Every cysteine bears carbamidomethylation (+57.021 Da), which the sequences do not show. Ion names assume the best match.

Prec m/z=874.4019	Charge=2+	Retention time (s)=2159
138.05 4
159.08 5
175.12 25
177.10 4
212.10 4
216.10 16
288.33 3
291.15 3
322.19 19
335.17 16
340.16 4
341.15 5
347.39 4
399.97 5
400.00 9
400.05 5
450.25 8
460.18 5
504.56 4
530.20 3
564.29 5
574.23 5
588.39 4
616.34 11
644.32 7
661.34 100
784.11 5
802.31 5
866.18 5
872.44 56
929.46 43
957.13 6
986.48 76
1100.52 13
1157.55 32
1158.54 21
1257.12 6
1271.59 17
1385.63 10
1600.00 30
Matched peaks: b2 = 159.08, y1 = 175.12, internal PN = 212.10, b3 = 216.10, y2 = 322.19, internal PNQ = 340.16, y3 = 450.25, b5-NH3 = 460.18, y4 = 564.29, b6-NH3 = 574.23, y5-NH3 = 644.32, y5 = 661.34, b9-NH3 = 802.31, y7 = 872.44, y8 = 929.46, y9 = 986.48, y10 = 1100.52, y11 = 1157.55, y12 = 1271.59, y13 = 1385.63
Likeliest peptide: TGGFNNGNGGPNPNQFR (almost certain)
Elemental formula: C73H106N26O25
Mass error: +4.0 ppm
Intensity explained: 75%
Protein match: Arginine/serine-rich splicing factor, putative (A0A5K4F676)
Location: 82-98
Organism: Schistosoma mansoni
Neutral mass: 1746.789 Da
Order taken from the database: T1-G2, P11-N12

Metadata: Taxonomy: Schistosoma mansoni. The sample: material: esophageal fragment; time: adult, 45 days after mouse infection. Protease used: trypsin.